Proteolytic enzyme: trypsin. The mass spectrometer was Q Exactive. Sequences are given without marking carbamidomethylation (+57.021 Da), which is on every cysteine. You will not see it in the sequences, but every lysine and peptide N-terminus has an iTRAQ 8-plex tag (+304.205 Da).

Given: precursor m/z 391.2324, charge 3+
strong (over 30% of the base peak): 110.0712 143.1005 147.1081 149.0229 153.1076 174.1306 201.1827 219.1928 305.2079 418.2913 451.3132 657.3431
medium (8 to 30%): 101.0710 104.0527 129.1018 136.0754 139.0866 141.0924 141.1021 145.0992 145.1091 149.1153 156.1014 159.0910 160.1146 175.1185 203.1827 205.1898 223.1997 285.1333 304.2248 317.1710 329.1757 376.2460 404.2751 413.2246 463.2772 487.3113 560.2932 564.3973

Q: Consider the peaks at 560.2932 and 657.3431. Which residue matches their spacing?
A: A difference of 97.0499 is observed; it matches proline (P), residue mass 97.0528.

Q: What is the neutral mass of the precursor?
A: Take the m/z, subtract 1.00728, multiply what remains by 3, and you get 1170.675 Da.

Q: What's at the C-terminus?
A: R (arginine).

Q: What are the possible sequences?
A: LPPFHTR
Confidence in the match: near certain

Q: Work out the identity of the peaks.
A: 175.1185 = y1, 413.2246 = y3, 560.2932 = y4, 657.3431 = y5, 329.1757 = y5^2, 418.2913 = b1, 110.0712 = immonium H

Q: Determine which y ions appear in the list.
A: y1, y3, y4 and y5.

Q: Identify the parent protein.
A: NADH-ubiquinone oxidoreductase chain 4 (ND4, Q9T914), residues 427 to 433.

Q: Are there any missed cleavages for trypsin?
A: No, none.